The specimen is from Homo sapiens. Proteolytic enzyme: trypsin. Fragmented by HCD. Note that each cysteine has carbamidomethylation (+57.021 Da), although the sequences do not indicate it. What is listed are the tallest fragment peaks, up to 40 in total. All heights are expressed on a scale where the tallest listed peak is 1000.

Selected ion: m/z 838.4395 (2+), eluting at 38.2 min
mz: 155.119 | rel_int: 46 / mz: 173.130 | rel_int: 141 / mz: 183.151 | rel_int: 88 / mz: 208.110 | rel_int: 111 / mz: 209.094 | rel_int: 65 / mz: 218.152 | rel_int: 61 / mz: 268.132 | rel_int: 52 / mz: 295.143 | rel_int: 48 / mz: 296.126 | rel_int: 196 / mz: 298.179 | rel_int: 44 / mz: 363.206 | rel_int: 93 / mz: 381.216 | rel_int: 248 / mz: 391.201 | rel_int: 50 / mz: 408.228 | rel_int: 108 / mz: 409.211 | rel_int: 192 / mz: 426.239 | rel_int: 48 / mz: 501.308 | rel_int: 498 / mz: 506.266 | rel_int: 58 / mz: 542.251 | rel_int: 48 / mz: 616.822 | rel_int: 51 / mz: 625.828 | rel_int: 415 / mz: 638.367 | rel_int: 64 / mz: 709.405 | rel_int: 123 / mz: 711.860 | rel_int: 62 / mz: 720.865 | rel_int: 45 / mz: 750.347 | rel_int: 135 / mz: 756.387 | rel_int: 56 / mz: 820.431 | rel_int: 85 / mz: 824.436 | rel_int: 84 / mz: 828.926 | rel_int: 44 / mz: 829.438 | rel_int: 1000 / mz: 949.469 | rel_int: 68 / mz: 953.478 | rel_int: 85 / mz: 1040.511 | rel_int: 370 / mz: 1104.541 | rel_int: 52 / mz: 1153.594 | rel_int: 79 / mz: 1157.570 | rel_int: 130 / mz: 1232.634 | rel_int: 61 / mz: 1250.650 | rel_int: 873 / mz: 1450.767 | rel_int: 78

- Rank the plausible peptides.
  QPSLPLSEDAHPSVAK (high)

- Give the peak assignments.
  218.15 -> y2; 501.31 -> y5; 638.37 -> y6; 709.41 -> y7; 824.44 -> y8; 953.48 -> y9; 1040.51 -> y10; 1153.59 -> y11; 1250.65 -> y12; 625.83 -> y12 2+; 1450.77 -> y14; 426.24 -> b4; 1232.63 -> y12-H2O; 616.82 -> y12-H2O 2+; 208.11 -> b2-H2O; 209.09 -> b2-NH3; 295.14 -> b3-H2O; 296.13 -> b3-NH3; 408.23 -> b4-H2O; 409.21 -> b4-NH3; 506.27 -> b5-NH3; 949.47 -> b9-H2O; 1157.57 -> b11-H2O; 720.87 -> b14-H2O 2+; 756.39 -> b15-H2O 2+; 829.44 -> prec-H2O 2+; 298.18 -> internal-PSL; 542.25 -> internal-PLSED

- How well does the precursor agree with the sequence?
  Theory gives m/z 838.4361; the error is then +4.0 ppm.

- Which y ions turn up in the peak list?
  y2, y5, y6, y7, y8, y9, y10, y11, y12 and y14.

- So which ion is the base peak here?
  The peak at m/z 829.438 is the ion prec-H2O 2+, which here means the whole peptide after loss of water.

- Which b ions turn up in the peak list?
  b4.